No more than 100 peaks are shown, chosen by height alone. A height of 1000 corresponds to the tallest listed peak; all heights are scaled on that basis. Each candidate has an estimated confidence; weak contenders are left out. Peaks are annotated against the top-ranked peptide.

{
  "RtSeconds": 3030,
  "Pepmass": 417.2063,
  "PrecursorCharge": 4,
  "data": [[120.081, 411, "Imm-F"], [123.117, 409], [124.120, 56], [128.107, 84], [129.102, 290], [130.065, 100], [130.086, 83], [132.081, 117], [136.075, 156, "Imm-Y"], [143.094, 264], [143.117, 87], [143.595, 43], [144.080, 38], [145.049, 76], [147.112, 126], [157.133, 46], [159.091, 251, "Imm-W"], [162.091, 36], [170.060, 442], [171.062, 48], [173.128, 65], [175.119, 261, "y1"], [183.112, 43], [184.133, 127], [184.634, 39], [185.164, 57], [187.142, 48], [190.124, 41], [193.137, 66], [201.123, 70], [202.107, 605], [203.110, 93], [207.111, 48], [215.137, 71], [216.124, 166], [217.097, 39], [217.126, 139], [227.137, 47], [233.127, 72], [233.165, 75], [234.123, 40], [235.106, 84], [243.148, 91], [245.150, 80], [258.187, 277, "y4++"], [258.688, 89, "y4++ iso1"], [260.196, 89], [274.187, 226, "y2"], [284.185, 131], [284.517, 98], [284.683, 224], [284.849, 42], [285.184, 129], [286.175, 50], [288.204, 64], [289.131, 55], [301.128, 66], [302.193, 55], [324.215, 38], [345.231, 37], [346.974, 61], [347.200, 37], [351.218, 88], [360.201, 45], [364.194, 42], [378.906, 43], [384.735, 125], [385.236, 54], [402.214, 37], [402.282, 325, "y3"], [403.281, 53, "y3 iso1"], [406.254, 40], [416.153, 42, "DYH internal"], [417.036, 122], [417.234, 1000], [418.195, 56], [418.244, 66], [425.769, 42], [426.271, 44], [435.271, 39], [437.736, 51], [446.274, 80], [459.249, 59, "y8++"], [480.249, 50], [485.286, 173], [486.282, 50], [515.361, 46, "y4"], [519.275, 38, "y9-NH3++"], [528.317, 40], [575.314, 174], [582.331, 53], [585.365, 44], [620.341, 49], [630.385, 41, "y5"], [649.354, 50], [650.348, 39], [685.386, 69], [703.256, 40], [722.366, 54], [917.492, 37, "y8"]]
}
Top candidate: WFDYHTGEDIKVR
Match confidence: 99%
Modified residues: none
Elemental formula: C77H108N20O22
Calculated mass: 1664.7947 Da
Error: +0.8 ppm
Intensity explained: 21%
Bond coverage: 6 of 12
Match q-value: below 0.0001
From protein: Sucrase-isomaltase, intestinal (Sis, F8VQM5)
Residues: 1647-1659

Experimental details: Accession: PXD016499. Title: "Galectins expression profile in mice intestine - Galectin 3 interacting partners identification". Sampled organism(s): Mus musculus. Proteins were cut into peptides with trypsin. Fragmentation type: HCD.